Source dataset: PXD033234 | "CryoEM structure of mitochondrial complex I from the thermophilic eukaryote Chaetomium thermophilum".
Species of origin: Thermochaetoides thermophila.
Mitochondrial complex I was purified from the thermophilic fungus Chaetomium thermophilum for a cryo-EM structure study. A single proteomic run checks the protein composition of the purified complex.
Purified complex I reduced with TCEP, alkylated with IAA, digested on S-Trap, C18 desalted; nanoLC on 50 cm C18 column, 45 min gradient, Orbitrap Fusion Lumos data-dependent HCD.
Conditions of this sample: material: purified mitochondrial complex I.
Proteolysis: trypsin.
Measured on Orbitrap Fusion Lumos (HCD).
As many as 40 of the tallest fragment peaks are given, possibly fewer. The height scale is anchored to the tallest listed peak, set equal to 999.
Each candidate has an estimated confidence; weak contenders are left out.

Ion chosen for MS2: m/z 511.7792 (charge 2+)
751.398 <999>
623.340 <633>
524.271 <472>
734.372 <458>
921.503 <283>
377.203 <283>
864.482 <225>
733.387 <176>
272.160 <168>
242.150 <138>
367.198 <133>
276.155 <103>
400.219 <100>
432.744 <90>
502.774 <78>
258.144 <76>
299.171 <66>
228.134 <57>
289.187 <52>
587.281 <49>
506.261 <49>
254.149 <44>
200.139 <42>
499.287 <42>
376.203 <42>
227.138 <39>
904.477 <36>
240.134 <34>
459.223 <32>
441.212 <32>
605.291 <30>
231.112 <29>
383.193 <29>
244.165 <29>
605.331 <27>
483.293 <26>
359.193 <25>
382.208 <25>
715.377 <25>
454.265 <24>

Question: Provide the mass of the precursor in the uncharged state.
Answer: 1021.544 Da, which is the difference m/z − 1.00728 multiplied by 2.

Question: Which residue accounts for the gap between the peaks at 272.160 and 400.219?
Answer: Spacing 128.059 -> glutamine (Q), residue mass 128.059.

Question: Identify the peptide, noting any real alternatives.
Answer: TGIQVFTEK (0.99)

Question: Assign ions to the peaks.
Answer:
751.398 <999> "y6"
623.340 <633> "y5"
524.271 <472> "y4"
734.372 <458> "y6-17"
921.503 <283> "y8"
377.203 <283> "y3"
864.482 <225> "y7"
733.387 <176> "y6-18"
272.160 <168> "b3"
242.150 <138> "internal IQ"
367.198 <133> "y6-18(2+)"
276.155 <103> "y2"
400.219 <100> "b4"
432.744 <90> "y7(2+)"
502.774 <78> "precursor-18(2+)"
258.144 <76> "y2-18"
299.171 <66> "internal GIQ"
228.134 <57> "internal QV"
289.187 <52> "?"
587.281 <49> "?"
506.261 <49> "y4-18"
254.149 <44> "b3-18"
200.139 <42> "internal QV-28"
499.287 <42> "b5"
376.203 <42> "y6(2+)"
227.138 <39> "?"
904.477 <36> "y8-17"
240.134 <34> "?"
459.223 <32> "?"
441.212 <32> "?"
605.291 <30> "?"
231.112 <29> "?"
383.193 <29> "b4-17"
244.165 <29> "a3"
605.331 <27> "y5-18"
483.293 <26> "?"
359.193 <25> "y3-18"
382.208 <25> "b4-18"
715.377 <25> "?"
454.265 <24> "?"

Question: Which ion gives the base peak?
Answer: The ion at m/z 751.398 is y6, corresponding to the last 6 residues (QVFTEK), charge 1+.